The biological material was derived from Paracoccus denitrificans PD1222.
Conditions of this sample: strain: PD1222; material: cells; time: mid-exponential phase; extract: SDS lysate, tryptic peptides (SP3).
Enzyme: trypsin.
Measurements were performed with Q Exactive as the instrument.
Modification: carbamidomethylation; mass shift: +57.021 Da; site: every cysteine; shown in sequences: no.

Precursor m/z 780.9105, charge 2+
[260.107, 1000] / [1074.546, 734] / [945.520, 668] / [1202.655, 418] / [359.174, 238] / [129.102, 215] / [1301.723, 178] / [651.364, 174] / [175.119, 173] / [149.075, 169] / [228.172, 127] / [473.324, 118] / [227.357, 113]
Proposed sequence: MQVKETQNEGLKR
Assignment confidence: 99%
Precursor mass error: -1.6 ppm
Matched intensity: 89%
Backbone bonds with an ion: 6 of 12
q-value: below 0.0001
Observed mass: 1559.806 Da
Order not shown by the fragments: M1-Q2, T6-E9, G10-K12
Fragment ions:
ion	m/z
y1	175.119
y4	473.324
y8	945.520
y9	1074.546
y10	1202.655
y11	1301.723
y11²⁺	651.364
b2	260.107
b3	359.174
internal-VK	228.172